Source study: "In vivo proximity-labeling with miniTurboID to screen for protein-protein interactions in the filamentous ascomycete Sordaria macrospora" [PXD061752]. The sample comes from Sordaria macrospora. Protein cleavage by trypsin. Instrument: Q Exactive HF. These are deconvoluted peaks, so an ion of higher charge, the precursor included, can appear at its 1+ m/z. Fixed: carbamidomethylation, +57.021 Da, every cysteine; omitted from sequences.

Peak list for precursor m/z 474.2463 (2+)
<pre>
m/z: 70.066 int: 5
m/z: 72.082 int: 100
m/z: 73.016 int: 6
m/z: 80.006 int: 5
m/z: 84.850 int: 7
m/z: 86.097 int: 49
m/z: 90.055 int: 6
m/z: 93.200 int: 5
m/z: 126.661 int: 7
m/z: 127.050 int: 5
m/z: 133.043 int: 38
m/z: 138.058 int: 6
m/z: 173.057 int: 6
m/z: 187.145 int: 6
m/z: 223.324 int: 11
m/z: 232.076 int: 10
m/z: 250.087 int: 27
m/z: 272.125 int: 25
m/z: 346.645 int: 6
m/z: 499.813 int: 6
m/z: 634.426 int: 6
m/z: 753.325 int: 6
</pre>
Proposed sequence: GDVVLTLCA
Chance of being right: 99%
Molecular formula: C40H70N10O14S
Mass error: -1.4 ppm
Intensity explained: 75%
Backbone bonds with an ion: 4 of 8
From protein: Bys1 family protein (SMACR_05106, A0A8S8ZUN4)
Taxon: Sordaria macrospora
Neutral mass: 946.478 Da
Residues whose order the peaks leave open: G1-D2, V4-L7
Assigned peaks: 90.055 is y1; 250.087 is y2; 173.057 is b2; 272.125 is b3; 232.076 is y2-H2O; 72.082 is imm V; 86.097 is imm L/I; 133.043 is imm C(cam)